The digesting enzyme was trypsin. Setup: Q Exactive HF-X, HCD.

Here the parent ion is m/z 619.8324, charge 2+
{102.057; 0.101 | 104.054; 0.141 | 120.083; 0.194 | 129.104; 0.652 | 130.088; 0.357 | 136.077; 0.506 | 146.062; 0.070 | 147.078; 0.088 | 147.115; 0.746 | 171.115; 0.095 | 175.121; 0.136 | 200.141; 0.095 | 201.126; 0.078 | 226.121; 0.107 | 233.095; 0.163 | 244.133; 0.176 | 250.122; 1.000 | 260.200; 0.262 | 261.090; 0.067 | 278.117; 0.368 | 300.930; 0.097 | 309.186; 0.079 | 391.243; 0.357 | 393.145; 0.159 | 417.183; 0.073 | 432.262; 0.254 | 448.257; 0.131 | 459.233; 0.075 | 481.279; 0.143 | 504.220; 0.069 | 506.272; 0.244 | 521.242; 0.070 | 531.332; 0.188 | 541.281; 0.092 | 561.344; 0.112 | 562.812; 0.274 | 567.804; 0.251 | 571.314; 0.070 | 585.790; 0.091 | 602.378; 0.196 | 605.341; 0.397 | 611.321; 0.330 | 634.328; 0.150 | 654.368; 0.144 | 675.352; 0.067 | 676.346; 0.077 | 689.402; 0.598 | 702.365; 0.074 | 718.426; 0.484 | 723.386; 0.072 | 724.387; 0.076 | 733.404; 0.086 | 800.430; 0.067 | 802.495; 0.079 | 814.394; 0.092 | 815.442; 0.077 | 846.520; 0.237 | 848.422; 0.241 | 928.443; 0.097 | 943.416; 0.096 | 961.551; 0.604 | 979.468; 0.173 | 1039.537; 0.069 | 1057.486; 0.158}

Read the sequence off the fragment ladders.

Given a precursor m/z of 619.8324 and a charge of 2+, the neutral mass equals 1237.650 Da.

y series, C-terminal end first, starting from the mass of water plus a proton (19.018):
y1 147.115: +128.097 = K
y2 260.200: +113.085 = L/I
y3 391.243: +131.043 = M
y4 506.272: +115.029 = D
y5 605.341: +99.069 = V
y6 718.426: +113.085 = L/I
y7 846.520: +128.094 = K
y8 961.551: +115.031 = D
How far from the last y ion to MH+? 277.11 = possibly N + Y

Reading the b ions from the N-terminus, with a proton (1.007) as the start:
b2 278.117: +277.110 = possibly N + Y
b3 393.145: +115.028 = D
b4 521.242: +128.097 = K
b5 634.328: +113.086 = L/I
b6 733.404: +99.076 = V
b7 848.422: +115.018 = D
b8 979.468: +131.046 = M
Gap between the last b ion and the whole peptide (MH+, less water): 241.18 = possibly K + L/I

Reading, N- to C-terminus: <gap 277.110>DKLVDMLK (unresolved stretches are given as masses). L is written for L/I.

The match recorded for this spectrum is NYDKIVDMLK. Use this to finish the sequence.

NY weighs 277.106, for the gap of 277.110.
The whole peptide comes to 1237.638 Da, against 1237.650 measured.

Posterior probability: 0.99
Peak assignments: 104.054 is Imm-M, 129.104 is y1-H2O, 130.088 is y1-NH3, 136.077 is Imm-Y, 147.115 is y1, 244.133 is int DK, 250.122 is a2, 260.200 is y2, 261.090 is b2-NH3, 278.117 is b2, 391.243 is y3, 393.145 is b3, 459.233 is int IVDM, 481.279 is y8++, 504.220 is b4-NH3, 506.272 is y4, 521.242 is b4, 562.812 is y9++, 605.341 is y5, 611.321 is parent-NH3++, 634.328 is b5, 718.426 is y6, 733.404 is b6, 846.520 is y7, 848.422 is b7, 961.551 is y8, 979.468 is b8